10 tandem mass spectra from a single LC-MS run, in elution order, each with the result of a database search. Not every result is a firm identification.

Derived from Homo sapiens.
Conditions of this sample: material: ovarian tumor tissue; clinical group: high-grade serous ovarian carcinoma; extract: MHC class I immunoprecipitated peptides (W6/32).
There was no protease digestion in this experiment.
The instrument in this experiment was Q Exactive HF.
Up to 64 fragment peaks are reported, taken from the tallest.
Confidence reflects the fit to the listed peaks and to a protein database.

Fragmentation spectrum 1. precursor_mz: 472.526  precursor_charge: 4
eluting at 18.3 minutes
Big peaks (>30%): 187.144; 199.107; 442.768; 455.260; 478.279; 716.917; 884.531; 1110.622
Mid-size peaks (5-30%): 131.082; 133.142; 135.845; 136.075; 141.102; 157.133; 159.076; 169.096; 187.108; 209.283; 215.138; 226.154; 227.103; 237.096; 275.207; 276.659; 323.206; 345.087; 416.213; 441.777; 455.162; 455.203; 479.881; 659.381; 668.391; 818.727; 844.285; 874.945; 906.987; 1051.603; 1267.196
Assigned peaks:
659.381	y6
884.531	y8 +PK
442.768	y8(2+)
1110.622	y10 +PE
668.391	y12(2+) +PK
716.917	y13(2+) +P
478.279	y13(3+)
159.076	b2 +SA
455.260	b5 +KPA
276.659	b6(2+) +P
131.082	a2
141.102	internal-PA-28
169.096	internal-PA
199.107	internal-PE-28
226.154	internal-KP
227.103	internal-PE
323.206	internal-PPK
Match: SAKPAPPKPEPKPRKTSA 90%
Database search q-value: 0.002

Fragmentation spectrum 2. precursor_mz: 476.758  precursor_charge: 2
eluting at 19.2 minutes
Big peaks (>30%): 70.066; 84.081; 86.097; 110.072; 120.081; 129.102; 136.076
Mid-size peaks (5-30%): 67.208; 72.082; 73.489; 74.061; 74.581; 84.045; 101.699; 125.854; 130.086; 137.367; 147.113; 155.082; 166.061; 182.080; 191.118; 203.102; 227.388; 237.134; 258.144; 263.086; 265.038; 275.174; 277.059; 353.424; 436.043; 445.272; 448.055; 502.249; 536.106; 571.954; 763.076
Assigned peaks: none
Match: unknown

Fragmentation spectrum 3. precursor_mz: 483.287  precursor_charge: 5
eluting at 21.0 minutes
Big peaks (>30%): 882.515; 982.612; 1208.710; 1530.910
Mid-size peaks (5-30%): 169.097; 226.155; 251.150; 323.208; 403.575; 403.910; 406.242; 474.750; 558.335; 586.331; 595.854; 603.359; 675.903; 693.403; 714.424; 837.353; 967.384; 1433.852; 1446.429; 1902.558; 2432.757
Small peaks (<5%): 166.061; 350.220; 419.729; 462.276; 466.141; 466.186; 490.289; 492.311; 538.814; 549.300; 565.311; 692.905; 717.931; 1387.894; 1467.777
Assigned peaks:
982.612	y9
1208.710	y11 +PE
403.575	y11(3+)
1433.852	y13 +PK
1530.910	y14 +P
586.331	b6
714.424	b7 +K
406.242	b8(2+) +P
882.515	b9 +A
490.289	b10(2+) +P
538.814	b11(2+) +P
595.854	y11-18(2+)
558.335	a6
169.097	internal-PA
226.155	internal-KP
323.208	internal-PPK
549.300	internal-PPKPE
Match: SARLSAKPAPPKPEPRPKKASAK 90%
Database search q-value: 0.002

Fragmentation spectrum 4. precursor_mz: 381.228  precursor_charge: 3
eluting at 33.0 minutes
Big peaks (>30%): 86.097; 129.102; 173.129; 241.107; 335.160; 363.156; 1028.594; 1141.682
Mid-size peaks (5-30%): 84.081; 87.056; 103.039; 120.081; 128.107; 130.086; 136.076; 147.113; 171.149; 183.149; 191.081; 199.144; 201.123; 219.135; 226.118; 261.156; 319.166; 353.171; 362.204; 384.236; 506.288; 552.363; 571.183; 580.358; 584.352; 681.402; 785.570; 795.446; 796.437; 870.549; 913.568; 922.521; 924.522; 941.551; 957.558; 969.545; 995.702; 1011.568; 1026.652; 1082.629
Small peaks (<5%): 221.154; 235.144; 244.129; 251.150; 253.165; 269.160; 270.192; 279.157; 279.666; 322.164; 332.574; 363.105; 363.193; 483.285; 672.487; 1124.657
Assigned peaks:
147.113	y1 +K
261.156	y2 +N
362.204	y3 +T
279.666	y5(2+) +PV
941.551	y8 +LRN
201.123	b2 +SI
584.352	b5 +LRN
681.402	b6 +P
129.102	y1-18
130.086	y1-17
244.129	y2-17
924.522	y8-17
173.129	a2
384.236	internal-LRN
84.081	imm K-17
86.097	imm L/I
87.056	imm N
Match: SILRNPVTNK 99%
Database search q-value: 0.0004

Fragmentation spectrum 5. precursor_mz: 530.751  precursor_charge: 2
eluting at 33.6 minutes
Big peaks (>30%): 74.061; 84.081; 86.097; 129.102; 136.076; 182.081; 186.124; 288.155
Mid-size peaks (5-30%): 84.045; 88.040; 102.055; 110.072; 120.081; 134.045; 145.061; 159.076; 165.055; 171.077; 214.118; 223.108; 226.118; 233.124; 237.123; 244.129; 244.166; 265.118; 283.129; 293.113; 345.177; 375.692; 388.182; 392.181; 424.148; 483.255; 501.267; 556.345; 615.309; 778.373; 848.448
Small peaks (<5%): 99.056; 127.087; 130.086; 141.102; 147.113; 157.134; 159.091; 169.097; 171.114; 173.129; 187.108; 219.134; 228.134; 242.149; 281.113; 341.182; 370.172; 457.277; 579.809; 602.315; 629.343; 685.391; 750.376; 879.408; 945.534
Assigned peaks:
182.081	y1 +Y
283.129	y2 +T
145.061	b2 +GS
388.182	b4 +DK
501.267	b5 +I
615.309	b6 +N
778.373	b7 +Y
265.118	y2-18
370.172	b4-18
483.255	b5-18
750.376	a7
74.061	imm T
84.081	imm K-17
86.097	imm L/I
88.040	imm D
136.076	imm Y
Match: GSDKINYTY 95%
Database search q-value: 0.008

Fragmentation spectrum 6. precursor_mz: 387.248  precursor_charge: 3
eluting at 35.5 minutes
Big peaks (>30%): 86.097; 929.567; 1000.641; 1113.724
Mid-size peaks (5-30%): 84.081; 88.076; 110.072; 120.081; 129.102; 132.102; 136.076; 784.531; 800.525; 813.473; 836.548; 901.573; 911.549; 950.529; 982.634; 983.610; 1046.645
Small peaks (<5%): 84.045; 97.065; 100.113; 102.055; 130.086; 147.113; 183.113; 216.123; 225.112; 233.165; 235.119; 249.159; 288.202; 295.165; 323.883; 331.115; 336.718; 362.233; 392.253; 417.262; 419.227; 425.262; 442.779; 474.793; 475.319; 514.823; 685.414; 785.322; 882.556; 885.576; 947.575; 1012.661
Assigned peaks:
132.102	y1 +L
1012.661	y8
417.262	b3 +FLR
336.718	b5(2+) +VR
800.525	b6 +K
929.567	b7 +E
514.823	b8(2+) +V
882.556	y7-17
392.253	b6-17(2+)
911.549	b7-18
233.165	a2
901.573	a7
84.045	imm E-18
84.081	imm K-17
86.097	imm L/I
102.055	imm E
120.081	imm F
Match: FLRVRKEVL 99%
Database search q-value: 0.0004
Probably co-isolated: IPHQFIHRI, charge 3, m/z 387.56; its peaks: y2 288.202, y3 425.262, y5 685.414, y6 813.473, y7 950.529

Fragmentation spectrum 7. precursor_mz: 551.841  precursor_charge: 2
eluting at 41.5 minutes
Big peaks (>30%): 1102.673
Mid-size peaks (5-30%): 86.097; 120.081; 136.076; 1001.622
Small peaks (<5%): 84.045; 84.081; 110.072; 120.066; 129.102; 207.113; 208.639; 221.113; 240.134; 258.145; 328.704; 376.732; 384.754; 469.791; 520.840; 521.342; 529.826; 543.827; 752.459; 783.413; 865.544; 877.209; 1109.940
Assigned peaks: none
Match: no peptide assigned

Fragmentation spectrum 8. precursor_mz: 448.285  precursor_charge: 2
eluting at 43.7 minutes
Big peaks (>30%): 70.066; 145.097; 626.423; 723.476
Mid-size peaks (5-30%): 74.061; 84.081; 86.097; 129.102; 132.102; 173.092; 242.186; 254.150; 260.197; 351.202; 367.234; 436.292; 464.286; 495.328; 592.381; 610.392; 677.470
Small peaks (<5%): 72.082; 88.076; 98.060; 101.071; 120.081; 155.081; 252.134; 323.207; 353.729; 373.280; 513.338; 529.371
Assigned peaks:
132.102	y1 +I
260.197	y2 +K
373.280	y3 +L
529.371	y5 +GV
626.423	y6 +P
723.476	y7 +P
173.092	b2 +TA
242.186	y2-18
353.729	y7-17(2+)
155.081	b2-18
252.134	b3-18
74.061	a1
145.097	a2
254.150	internal-PGV
351.202	internal-PPGV
367.234	internal-PGVL
464.286	internal-PPGVL
495.328	internal-PGVLK
592.381	internal-PPGVLK
70.066	imm P
72.082	imm V
84.081	imm K-17
86.097	imm L/I
Match: TAPPGVLKI 99%
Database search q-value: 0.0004

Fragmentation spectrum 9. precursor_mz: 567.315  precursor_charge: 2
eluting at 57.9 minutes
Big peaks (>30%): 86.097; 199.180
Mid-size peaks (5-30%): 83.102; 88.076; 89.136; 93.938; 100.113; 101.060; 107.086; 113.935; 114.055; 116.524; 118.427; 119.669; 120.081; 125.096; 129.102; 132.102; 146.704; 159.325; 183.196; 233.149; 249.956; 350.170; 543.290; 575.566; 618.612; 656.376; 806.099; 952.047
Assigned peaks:
132.102	y1 +I
233.149	y2 +T
543.290	y4 +FY
656.376	y5 +L
350.170	internal-VYS
86.097	imm L/I
120.081	imm F
Match: KVYSLFYTI 75%

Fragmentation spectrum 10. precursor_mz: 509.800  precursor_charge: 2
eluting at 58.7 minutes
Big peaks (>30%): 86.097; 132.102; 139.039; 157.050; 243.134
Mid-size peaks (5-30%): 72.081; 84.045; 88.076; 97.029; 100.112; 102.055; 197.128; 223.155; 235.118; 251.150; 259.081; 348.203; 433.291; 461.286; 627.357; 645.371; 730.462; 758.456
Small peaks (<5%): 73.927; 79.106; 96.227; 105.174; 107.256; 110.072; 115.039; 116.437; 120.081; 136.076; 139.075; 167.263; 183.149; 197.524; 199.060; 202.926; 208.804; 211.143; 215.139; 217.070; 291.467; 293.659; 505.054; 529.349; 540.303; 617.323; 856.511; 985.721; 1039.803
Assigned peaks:
132.102	y1 +I
211.143	b2 +LP
348.203	b3 +H
461.286	b4 +L
645.371	b6 +PS
758.456	b7 +L
243.134	y2-18
540.303	y5-18
627.357	b6-18
183.149	a2
433.291	a4
730.462	a7
223.155	internal-HL-28
235.118	internal-PH
251.150	internal-HL
84.045	imm E-18
86.097	imm L/I
102.055	imm E
110.072	imm H
Match: LPHLPSLEI 95%
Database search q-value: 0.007